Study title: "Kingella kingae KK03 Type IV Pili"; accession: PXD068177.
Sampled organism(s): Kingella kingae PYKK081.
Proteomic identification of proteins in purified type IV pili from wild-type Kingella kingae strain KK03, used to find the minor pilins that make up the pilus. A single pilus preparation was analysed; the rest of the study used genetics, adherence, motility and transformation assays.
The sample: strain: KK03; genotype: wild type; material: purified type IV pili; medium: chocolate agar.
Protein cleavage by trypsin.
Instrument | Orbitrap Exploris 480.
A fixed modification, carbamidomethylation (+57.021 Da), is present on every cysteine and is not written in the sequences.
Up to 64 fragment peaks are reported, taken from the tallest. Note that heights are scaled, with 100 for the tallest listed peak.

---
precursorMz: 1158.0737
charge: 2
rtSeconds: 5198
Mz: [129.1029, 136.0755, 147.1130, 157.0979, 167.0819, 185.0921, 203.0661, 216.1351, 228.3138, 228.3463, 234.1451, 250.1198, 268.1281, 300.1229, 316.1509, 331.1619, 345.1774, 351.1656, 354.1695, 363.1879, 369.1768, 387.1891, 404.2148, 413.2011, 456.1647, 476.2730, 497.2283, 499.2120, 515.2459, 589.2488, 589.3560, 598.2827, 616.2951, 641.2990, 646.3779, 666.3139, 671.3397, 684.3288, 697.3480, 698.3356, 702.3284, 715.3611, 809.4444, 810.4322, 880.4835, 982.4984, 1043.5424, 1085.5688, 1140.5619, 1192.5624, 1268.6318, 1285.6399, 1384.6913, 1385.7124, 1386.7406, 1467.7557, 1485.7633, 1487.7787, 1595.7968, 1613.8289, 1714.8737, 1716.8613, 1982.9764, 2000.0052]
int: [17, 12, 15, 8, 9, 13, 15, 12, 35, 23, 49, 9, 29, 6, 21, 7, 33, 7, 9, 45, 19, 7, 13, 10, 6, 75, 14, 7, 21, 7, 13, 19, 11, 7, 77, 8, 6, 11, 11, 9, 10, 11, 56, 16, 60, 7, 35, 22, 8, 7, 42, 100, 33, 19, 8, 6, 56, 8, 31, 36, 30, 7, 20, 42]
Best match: SDLPSTTQTVQNYAYGIIESK [99%]
Modified residues: none
Calculated monoisotopic mass: 2314.1329 Da
Precursor mass error: -0.0 ppm
Explained intensity: 73%
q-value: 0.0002
Source protein: PilC2 (pilC2, B6SE68)
Residues: 1293-1313
Protein's organism: Kingella kingae
Peaks accounted for: 129.10 y1-H2O, 136.08 imm. Y, 147.11 y1, 157.10 PS-CO internal, 167.08 PS-H2O internal, 185.09 PS internal, 203.07 b2, 216.14 y2-H2O, 234.15 y2, 316.15 b3, 331.16 TTQ internal, 345.18 y3-H2O, 363.19 y3, 387.19 PSTT internal, 413.20 b4, 476.27 y4, 515.25 PSTTQ internal, 589.36 y5, 616.30 PSTTQT internal, 646.38 y6, 684.33 b7-H2O, 702.33 b7, 809.44 y7, 880.48 y8, 1043.54 y9, 1140.56 b11-H2O, 1268.63 y11-NH3, 1285.64 y11, 1467.76 y13-H2O, 1485.76 y13, 1595.80 y14-H2O, 1613.83 y14, 1714.87 y15, 1982.98 y18-NH3, 2000.01 y18